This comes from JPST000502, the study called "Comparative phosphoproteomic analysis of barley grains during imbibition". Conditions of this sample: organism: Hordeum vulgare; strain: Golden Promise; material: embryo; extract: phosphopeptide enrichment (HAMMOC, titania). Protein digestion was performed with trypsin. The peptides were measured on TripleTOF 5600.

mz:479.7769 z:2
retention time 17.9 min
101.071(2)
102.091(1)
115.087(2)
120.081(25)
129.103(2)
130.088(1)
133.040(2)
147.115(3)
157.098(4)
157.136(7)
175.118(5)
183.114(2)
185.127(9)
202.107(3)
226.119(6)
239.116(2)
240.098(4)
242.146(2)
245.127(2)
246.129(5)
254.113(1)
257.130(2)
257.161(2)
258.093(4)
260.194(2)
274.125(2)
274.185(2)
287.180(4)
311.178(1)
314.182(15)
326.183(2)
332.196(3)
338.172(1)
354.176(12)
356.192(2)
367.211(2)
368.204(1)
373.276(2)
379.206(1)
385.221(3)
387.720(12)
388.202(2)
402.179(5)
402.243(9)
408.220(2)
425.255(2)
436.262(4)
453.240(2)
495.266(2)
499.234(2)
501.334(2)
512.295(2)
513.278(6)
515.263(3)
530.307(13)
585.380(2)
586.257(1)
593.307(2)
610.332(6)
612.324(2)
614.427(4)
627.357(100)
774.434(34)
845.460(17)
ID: LAFPQQVR - secure, 99%
Theoretical neutral mass: 957.5396 Da; Precursor error: -0.4 ppm; Cleavage: one end was not made by the enzyme
Matched peaks:
175.118 y1
274.185 y2
402.243 y3
530.307 y4
627.357 y5
314.182 y5++
774.434 y6
387.720 y6++
845.460 y7
185.127 b2
332.196 b3
257.161 y2-NH3
385.221 y3-NH3
512.295 y4-H2O
513.278 y4-NH3
610.332 y5-NH3
379.206 y6-NH3++
157.136 a2
226.119 internal PQ
245.127 internal FP
354.176 internal PQQ
356.192 internal QQV
101.071 immonium Q
120.081 immonium F